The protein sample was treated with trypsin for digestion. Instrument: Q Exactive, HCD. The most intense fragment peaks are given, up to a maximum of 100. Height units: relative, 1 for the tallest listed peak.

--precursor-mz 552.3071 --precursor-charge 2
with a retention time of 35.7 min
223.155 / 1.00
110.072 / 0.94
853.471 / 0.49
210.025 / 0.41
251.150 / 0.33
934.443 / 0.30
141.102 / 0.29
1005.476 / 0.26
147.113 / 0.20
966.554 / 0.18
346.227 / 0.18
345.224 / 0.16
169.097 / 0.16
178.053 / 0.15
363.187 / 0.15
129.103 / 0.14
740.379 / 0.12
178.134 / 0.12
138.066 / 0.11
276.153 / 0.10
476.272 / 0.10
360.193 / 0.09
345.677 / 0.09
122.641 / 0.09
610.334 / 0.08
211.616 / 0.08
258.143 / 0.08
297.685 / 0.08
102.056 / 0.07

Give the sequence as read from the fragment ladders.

The precursor at m/z 552.3071, charge 2+, has a neutral mass of 1102.600 Da.

y ladder, read from the C-terminal end, beginning with water plus a proton (19.018):
y1 147.113: +128.095 = K
y2 276.153: +129.040 = E
y3 363.187: +87.034 = S
y4 476.272: +113.085 = L/I
y6 740.379: +264.107 = a gap, perhaps T + Y
y7 853.471: +113.092 = L/I
y8 966.554: +113.083 = L/I
Remainder from the last y ion to MH+: 137.05 = H

Sequence with mass gaps: HLL[gap 264.107]LSEK. Read L as L or I.

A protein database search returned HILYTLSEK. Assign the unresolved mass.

264.107: YT, 264.111 by calculation
Peptide mass: 1102.602 Da (calculated).

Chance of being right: 0.99
Peak identities: Imm-E = 102.06, Imm-H = 110.07, y1-H2O = 129.10, y1 = 147.11, a2 = 223.16, b2 = 251.15, y2-H2O = 258.14, y2 = 276.15, b3-H2O = 346.23, y3 = 363.19, y4 = 476.27, b5-H2O = 610.33, y6 = 740.38, y7 = 853.47, y8 = 966.55